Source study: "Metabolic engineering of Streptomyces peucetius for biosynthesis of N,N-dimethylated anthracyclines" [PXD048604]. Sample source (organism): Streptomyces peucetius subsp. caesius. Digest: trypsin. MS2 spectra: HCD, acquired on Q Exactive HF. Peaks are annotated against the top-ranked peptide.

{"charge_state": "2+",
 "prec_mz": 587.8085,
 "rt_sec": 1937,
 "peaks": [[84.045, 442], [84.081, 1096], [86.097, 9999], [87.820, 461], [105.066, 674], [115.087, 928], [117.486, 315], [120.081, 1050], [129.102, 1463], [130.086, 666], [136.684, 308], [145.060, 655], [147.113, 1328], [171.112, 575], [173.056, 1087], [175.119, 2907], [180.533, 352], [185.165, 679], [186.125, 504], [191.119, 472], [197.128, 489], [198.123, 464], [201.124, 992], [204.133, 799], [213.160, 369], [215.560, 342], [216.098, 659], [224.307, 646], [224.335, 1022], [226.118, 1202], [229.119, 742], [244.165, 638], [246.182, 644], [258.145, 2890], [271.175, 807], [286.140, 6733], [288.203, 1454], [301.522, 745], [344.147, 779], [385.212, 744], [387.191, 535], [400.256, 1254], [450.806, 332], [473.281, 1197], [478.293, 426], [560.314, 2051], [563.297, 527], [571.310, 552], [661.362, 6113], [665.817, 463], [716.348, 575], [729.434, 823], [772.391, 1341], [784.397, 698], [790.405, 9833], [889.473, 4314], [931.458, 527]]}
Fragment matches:
175.12  y1 +R
288.20  y2 +L
473.28  y4 +GQ
560.31  y5 +S
661.36  y6 +T
790.41  y7 +E
889.47  y8 +V
173.06  b2 +DG
286.14  b3 +L
385.21  b4 +V
271.18  y2-17
772.39  y7-18
387.19  y7-17^2
145.06  a2
258.15  a3
171.11  GL internal
185.17  LV-28 internal
201.12  VE-28 internal
213.16  LV internal
229.12  VE internal
84.05  immonium E-18
86.10  immonium L/I
Assignment: DGLVETSGQLR
Chance of being right: 70%
Lower-ranked matches: DGIVETSGQLR (25%)
The sequence fits with Ile and with Leu.
Observed mass: 1173.602 Da